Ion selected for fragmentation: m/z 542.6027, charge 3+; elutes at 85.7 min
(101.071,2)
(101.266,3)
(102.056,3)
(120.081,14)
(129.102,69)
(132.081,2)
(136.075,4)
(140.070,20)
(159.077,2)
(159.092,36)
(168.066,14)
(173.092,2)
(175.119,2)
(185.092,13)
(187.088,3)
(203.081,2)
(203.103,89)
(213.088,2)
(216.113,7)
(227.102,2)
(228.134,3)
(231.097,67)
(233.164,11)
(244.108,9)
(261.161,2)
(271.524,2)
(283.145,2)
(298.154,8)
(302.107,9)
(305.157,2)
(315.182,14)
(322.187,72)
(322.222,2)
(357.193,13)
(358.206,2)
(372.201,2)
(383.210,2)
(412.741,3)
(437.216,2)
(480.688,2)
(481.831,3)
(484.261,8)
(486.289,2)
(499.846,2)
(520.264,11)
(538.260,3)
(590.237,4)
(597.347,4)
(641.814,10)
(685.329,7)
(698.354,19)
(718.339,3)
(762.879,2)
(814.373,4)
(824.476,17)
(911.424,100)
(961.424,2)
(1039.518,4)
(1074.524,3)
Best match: TELGWKPEFTDFR [0.99]
Elemental formula: C76H108N18O22 | Monoisotopic mass: 1624.7886 Da | Bonds covered: 11 of 12 | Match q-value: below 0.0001 | From protein: dTDP-glucose 4,6-dehydratase (BSQ49_04020, A0A3Q8CK14) | Neutral mass: 1624.786 Da | Residues the ladder does not order: G4-W5
Fragment assignments:
ion	m/z
imm. E	102.056
imm. F	120.081
imm. W	159.092
y1	175.119
a2	203.103
b2-H2O	213.088
internal-GW-CO	216.113
internal-PE	227.102
b2	231.097
internal-GW	244.108
y2-NH3	305.157
internal-WK	315.182
y2	322.187
internal-LGW	357.193
internal-GWK	372.201
y3	437.216
y8++	520.264
y4	538.260
y10++	641.814
y5	685.329
y11++	698.354
y12++	762.879
y6	814.373
y7	911.424
y8	1039.518

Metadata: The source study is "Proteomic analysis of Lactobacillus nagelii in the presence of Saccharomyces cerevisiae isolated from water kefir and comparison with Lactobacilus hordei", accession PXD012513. For digestion, trypsin was used. The measurements used Q Exactive HF as the mass spectrometer and HCD for fragmentation.